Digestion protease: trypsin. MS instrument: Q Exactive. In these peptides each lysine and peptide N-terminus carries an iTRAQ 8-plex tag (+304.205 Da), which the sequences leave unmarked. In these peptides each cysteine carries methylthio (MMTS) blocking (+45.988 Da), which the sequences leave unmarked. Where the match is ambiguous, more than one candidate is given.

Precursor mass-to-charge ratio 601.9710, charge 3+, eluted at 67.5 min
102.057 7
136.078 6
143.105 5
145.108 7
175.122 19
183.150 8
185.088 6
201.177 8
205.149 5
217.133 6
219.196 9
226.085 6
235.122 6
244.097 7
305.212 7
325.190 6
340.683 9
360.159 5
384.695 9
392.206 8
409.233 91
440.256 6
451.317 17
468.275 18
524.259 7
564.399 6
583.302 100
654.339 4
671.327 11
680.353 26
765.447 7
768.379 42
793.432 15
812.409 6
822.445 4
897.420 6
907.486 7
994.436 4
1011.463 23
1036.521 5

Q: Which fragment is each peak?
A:
136.08,Y immonium
175.12,y_1
305.21,intact tag
384.70,y_6^2+
392.21,y_3-NH3
409.23,y_3
468.28,b_1
524.26,y_4
583.30,b_2
671.33,y_5
680.35,b_3
765.45,a_4
768.38,y_6
793.43,b_4
897.42,y_7
907.49,b_5
994.44,y_8-NH3
1011.46,y_8
1036.52,b_6

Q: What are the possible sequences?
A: YDPINEPFDPHR
Match confidence: 0.99

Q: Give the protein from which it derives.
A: GrpE protein homolog (Lalb_Chr04g0248181, A0A6A4QKQ3, Lupinus albus), residues 276 to 287.

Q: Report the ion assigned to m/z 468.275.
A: The peak at m/z 468.275 comes from b_1, that is, the first residue (Y), charge 1+.

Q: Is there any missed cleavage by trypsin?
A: No, none.